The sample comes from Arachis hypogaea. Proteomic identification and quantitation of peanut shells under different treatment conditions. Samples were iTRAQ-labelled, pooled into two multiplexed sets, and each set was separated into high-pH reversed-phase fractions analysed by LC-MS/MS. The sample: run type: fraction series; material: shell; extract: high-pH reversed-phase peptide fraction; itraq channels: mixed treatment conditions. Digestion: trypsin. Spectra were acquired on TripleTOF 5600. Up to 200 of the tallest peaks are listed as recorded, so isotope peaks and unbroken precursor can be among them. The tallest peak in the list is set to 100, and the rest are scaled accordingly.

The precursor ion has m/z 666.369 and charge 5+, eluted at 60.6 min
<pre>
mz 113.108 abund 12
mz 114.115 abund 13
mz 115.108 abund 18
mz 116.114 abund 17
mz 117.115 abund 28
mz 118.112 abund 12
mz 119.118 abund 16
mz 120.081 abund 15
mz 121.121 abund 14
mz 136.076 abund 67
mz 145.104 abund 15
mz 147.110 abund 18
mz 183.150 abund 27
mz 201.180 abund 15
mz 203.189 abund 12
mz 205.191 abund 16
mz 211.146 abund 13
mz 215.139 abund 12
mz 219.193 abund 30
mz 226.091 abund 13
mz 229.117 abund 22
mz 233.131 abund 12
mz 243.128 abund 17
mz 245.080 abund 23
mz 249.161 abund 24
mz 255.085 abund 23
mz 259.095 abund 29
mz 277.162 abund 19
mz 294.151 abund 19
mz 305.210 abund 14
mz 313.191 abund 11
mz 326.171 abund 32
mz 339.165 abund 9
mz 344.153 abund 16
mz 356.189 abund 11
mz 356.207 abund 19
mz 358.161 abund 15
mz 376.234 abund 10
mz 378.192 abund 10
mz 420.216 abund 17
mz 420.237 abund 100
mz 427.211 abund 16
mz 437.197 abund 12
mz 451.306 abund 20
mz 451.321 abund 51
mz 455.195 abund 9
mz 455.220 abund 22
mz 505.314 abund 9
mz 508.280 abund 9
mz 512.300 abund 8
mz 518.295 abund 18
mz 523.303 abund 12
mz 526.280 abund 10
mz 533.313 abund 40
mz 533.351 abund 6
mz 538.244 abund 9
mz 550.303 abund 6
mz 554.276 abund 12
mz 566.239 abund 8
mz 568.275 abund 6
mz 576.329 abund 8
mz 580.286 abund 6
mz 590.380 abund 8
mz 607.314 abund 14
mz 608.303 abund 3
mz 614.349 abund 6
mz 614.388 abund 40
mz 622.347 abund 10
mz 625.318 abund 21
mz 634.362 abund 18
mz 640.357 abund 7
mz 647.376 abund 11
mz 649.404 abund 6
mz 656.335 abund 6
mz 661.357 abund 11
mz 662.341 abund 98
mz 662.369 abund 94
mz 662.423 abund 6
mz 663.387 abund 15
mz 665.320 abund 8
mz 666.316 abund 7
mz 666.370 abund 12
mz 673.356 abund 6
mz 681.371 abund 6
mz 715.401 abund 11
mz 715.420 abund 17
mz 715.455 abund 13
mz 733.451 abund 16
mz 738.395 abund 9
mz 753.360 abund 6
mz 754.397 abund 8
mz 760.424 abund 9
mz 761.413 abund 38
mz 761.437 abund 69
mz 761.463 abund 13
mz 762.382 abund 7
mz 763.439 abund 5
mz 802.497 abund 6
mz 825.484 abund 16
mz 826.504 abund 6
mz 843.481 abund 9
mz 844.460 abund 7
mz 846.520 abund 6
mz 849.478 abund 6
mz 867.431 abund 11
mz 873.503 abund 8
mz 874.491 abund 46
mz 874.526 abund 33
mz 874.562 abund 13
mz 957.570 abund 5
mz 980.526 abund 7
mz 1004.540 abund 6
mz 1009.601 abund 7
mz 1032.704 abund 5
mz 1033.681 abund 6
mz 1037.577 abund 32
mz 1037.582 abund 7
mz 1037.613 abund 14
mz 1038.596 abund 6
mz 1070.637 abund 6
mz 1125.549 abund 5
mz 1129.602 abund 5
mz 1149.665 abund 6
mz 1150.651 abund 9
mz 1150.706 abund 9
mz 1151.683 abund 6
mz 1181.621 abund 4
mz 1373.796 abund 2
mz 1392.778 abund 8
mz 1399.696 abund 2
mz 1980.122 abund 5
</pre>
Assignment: (+304.21)-DIEVLYLIEPIDEVAIQNLQTYK(+304.21) (0.99)
Modifications: an iTRAQ 8-plex tag on the N-terminus and an iTRAQ 8-plex tag on K23; Theoretical neutral mass: 3326.8475 Da; Matched intensity: 37%; Bonds covered: 11 of 22
Peak assignments: 451.321 = y1 +K(+304.21), 614.388 = y2 +Y, 715.420 = y3 +T, 843.481 = y4 +Q, 420.237 = b1 +(+304.21)-D, 662.369 = b3 +IE, 761.437 = b4 +V, 874.526 = b5 +L, 1037.582 = b6 +Y, 1150.651 = b7 +L, 1392.778 = b9 +IE, 825.484 = y4-H2O, 647.376 = y8-H2O++, 634.362 = a3, 846.520 = a5, 326.171 = int(PID), 358.161 = int(IDE), 625.318 = int(PIDEVA), 136.076 = imm. Y, 305.210 = tag ion, 113.108 = reporter, 114.115 = reporter, 115.108 = reporter, 116.114 = reporter, 117.115 = reporter, 118.112 = reporter, 119.118 = reporter, 121.121 = reporter